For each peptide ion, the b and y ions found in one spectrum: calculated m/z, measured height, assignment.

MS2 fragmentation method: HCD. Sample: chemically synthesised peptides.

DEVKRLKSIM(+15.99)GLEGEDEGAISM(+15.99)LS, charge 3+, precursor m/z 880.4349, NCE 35
106.0499|8 <y1>
219.1339|24 <y2>
245.0768|20 <b2>
344.1452|10 <b3>
366.1693|15 <y3>
453.2014|14 <y4>
693.8923|13 <b12++>
758.4136|28 <b13++>
851.4456|25 <b15++>
869.5203|9 <b7>
908.9591|31 <b16++>
973.4804|13 <b17++>
1001.9911|48 <b18++>
1037.5096|100 <b19++>
1094.0518|17 <b20++>
1137.5677|11 <b21++>

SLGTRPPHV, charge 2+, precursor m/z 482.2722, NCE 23
118.0863|2 <y1>
201.1234|31 <b2>
255.1452|4 <y2>
258.1448|3 <b3>
258.1505|3 <b5++>
306.6768|2 <b6++>
352.1979|2 <y3>
382.2141|10 <y7++>
423.7327|67 <b8++>
438.7561|13 <y8++>
449.2507|20 <y4>
515.2936|21 <b5>
605.3518|5 <y5>
706.3995|7 <y6>
709.3992|3 <b7>
763.4210|100 <y7>
846.4581|2 <b8>

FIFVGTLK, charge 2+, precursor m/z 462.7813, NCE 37
147.1128|60 <y1>
260.1969|78 <y2>
261.1598|63 <b2>
361.2445|27 <y3>
408.2282|4 <b3>
418.2660|100 <y4>
517.3344|46 <y5>
664.4028|85 <y6>
777.4869|7 <y7>

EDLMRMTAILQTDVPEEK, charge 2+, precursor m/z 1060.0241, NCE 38
147.1128|16 <y1>
245.0768|3 <b2>
276.1554|41 <y2>
405.1980|5 <y3>
502.2508|100 <y4>
601.3192|16 <y5>
645.3025|4 <b5>
948.4277|19 <b8>
1061.5118|36 <b9>
1174.5958|14 <b10>
1518.7291|42 <b13>

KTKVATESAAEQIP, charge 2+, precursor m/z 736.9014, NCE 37
116.0706|100 <y1>
229.1547|34 <y2>
230.1499|16 <b2>
358.2449|15 <b3>
457.3133|15 <b4>
458.7585|25 <b9++>
494.2771|21 <b10++>
528.3504|29 <b5>
558.7984|40 <b11++>
622.8277|39 <b12++>
629.3981|20 <b6>
758.4407|26 <b7>
845.4727|24 <b8>
916.5098|55 <b9>
987.5469|72 <b10>
1116.5895|79 <b11>
1244.6481|59 <b12>

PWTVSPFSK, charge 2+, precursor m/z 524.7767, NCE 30
147.1128|8 <y1>
234.1448|13 <y2>
284.1393|62 <b2>
381.2133|2 <y3>
385.1870|13 <b3>
476.2504|3 <y8++>
478.2660|33 <y4>
484.2554|2 <b4>
565.2980|27 <y5>
571.2875|5 <b5>
664.3665|20 <y6>
668.3402|1 <b6>
765.4141|100 <y7>
815.4086|1 <b7>
902.4407|1 <b8>
951.4935|34 <y8>

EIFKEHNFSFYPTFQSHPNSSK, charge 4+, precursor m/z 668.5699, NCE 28
147.1128|4 <y1>
234.1448|1 <y2>
243.1339|4 <b2>
335.1694|1 <y6++>
410.5352|5 <y11+++>
449.7245|5 <b7++>
516.2489|2 <y9++>
523.2587|2 <b8++>
532.2725|7 <y5>
566.7727|2 <y10++>
566.7747|2 <b9++>
615.2991|23 <y11++>
640.3090|4 <b10++>
647.3399|4 <b5>
669.3315|100 <y6>
696.8307|7 <y12++>
721.8406|2 <b11++>
756.3635|5 <y7>
761.3590|4 <y19+++>
770.3650|6 <y13++>
770.3670|6 <b12++>
784.3988|2 <b6>
810.3818|7 <y20+++>
813.8810|7 <y14++>
820.8908|2 <b13++>
842.3889|2 <b21+++>
884.4221|3 <y8>
887.4152|2 <y15++>
1229.5909|3 <y11>

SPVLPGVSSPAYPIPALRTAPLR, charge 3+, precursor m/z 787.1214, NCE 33
175.1190|7 <y1>
185.0921|11 <b2>
284.1605|43 <b3>
385.2558|2 <y3>
397.2445|15 <b4>
602.8799|4 <y11++>
768.4565|22 <y14++>
811.9725|8 <y15++>
855.4885|17 <y16++>
905.0227|4 <y17++>
933.5334|10 <y18++>
982.0598|100 <y19++>
1038.6018|6 <y20++>

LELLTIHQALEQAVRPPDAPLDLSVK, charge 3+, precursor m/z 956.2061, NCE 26
147.1128|20 <y1>
243.1339|27 <b2>
246.1812|11 <y2>
333.2133|11 <y3>
356.2180|34 <b3>
446.2973|29 <y4>
570.3497|19 <b5>
654.3695|11 <y12++>
683.4338|10 <b6>
739.4223|8 <y14++>
803.4516|15 <y15++>
820.4927|10 <b7>
842.4982|15 <y8>
858.4938|22 <b15++>
867.9729|7 <y16++>
924.5149|25 <y17++>
948.5513|14 <b8>
960.0334|26 <y18++>
1013.0600|15 <b18++>
1024.0627|39 <y19++>
1092.5922|100 <y20++>
1149.1343|30 <y21++>
1151.6306|19 <y11>
1153.6470|7 <b21++>
1199.6581|45 <y22++>
1211.1604|33 <b22++>
1256.2001|8 <y23++>
1307.7318|8 <y12>
1360.7527|7 <b25++>
1734.9385|7 <y16>

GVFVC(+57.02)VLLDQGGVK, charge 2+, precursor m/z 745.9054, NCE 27
147.1128|8 <y1>
157.0972|5 <b2>
246.1812|2 <y2>
303.2027|5 <y3>
304.1656|71 <b3>
360.2242|10 <y4>
403.2340|19 <b4>
415.2425|3 <y8++>
488.2827|16 <y5>
544.7921|12 <y10++>
563.2646|13 <b5>
594.3263|7 <y11++>
603.3097|42 <y6>
662.3331|11 <b6>
667.8605|7 <y12++>
716.3937|51 <y7>
717.3947|15 <y13++>
775.4171|9 <b7>
829.4778|72 <y8>
888.5012|5 <b8>
928.5462|46 <y9>
1088.5769|100 <y10>
1131.5867|1 <b10>
1187.6453|25 <y11>
1245.6296|1 <b12>
1334.7137|7 <y12>
1344.6980|1 <b13>

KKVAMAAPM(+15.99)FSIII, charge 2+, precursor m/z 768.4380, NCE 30
132.1019|8 <y1>
245.1860|67 <y2>
427.3027|8 <b4>
472.7564|17 <b9++>
546.2906|27 <b10++>
558.3432|20 <b5>
589.8066|98 <b11++>
629.3803|26 <b6>
646.3487|100 <b12++>
700.4174|72 <b7>
702.8907|66 <b13++>
836.4586|9 <y7>
944.5056|13 <b9>
1091.5740|14 <b10>
1178.6061|19 <b11>
1291.6901|41 <b12>

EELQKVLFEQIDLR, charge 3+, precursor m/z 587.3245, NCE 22
175.1190|8 <y1>
258.6606|8 <y4++>
259.0925|29 <b2>
288.2030|22 <y2>
322.6899|19 <y5++>
364.2029|2 <b6++>
372.1765|5 <b3>
387.2112|19 <y6++>
403.2299|81 <y3>
420.7449|5 <b7++>
460.7455|44 <y7++>
494.2791|5 <b8++>
500.2351|4 <b4>
516.3140|100 <y4>
558.8004|14 <b9++>
566.8217|6 <y9++>
622.8297|13 <b10++>
628.3301|4 <b5>
630.8691|51 <y10++>
644.3726|91 <y5>
679.3718|3 <b11++>
694.8984|37 <y11++>
727.3985|9 <b6>
736.8852|2 <b12++>
751.4405|69 <y12++>
773.4152|49 <y6>
815.9618|3 <y13++>
840.4825|12 <b7>
920.4836|32 <y7>
987.5510|6 <b8>
1033.5676|4 <y8>
1116.5935|4 <b9>
1132.6361|2 <y9>
1244.6521|2 <b10>

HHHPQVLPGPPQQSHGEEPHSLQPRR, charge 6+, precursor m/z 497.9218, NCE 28
175.1190|6 <y1>
275.1251|10 <b2>
319.1513|31 <b5++>
330.8579|26 <y8+++>
368.6855|54 <b6++>
378.7274|5 <y6++>
412.1840|16 <b3>
425.2275|58 <b7++>
447.2568|6 <y7++>
473.7539|3 <b8++>
481.5798|14 <y12+++>
502.2647|90 <b9++>
510.5904|13 <y13+++>
550.7911|6 <b10++>
553.2766|8 <y14+++>
628.3137|100 <y16+++>
637.2953|3 <b5>
653.3365|17 <y11++>
660.6647|18 <y17+++>
663.3467|4 <b12++>
664.9857|4 <b18+++>
679.6718|20 <y18+++>
697.3365|4 <b19+++>
712.0228|5 <y19+++>
721.8660|6 <y12++>
736.3638|8 <b6>
765.3820|6 <y13++>
849.4478|8 <b7>

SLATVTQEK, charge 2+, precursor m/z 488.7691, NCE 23
147.1128|1 <y1>
201.1234|44 <b2>
272.1605|13 <b3>
276.1554|1 <y2>
353.1925|1 <y6++>
373.2082|4 <b4>
388.7111|5 <y7++>
404.2140|2 <y3>
445.2531|1 <y8++>
472.2766|1 <b5>
505.2617|15 <y4>
573.3243|1 <b6>
604.3301|16 <y5>
705.3777|37 <y6>
776.4149|100 <y7>
889.4989|1 <y8>